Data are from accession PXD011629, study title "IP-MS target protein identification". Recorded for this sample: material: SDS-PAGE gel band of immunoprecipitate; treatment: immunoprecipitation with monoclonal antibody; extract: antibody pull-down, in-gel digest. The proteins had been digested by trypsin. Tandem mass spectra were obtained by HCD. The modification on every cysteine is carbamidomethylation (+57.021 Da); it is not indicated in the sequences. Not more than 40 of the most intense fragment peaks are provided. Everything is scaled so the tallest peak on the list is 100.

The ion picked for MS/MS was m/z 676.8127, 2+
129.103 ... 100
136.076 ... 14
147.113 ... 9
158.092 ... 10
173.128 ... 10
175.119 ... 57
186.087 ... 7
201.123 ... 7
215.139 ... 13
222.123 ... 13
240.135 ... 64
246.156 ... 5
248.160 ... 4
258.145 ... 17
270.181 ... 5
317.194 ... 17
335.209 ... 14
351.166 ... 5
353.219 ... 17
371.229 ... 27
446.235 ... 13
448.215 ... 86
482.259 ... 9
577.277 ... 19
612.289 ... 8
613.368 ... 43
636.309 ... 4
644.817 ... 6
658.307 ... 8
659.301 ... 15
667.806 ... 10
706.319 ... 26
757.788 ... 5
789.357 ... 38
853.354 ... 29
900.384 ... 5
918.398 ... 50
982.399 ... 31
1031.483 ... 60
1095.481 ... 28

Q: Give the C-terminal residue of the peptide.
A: R, that is, arginine.

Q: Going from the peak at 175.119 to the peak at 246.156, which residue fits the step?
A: Spacing 71.037 -> alanine (A), residue mass 71.037.

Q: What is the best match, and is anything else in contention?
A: EKLEM[+15.9949]EMEAAR
Confidence: 99%

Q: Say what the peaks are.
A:
ion	m/z
y1	175.119
y2	246.156
y3	317.194
y4	446.235
y5	577.277
y6	706.319
y7	853.354
y8	982.399
y9	1095.481
y10^2	612.289
b2	258.145
b3	371.229
y1-NH3	158.092
y7-CH4SO	789.357
y8-CH4SO	918.398
y9-CH4SO	1031.483
b2-H2O	240.135
b3-H2O	353.219
b4-H2O	482.259
precursor-CH4SO^2	644.817
precursor-H2O^2	667.806

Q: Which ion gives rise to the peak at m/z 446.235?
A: m/z 446.235 is identified as y4, representing the last 4 residues (EAAR), charge 1+.

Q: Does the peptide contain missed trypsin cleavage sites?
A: Missed cleavages: 1; C-terminal to K2.

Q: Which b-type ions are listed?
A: b2 and b3.

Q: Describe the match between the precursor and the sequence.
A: The m/z calculates to 676.8129, so the error is -0.3 ppm.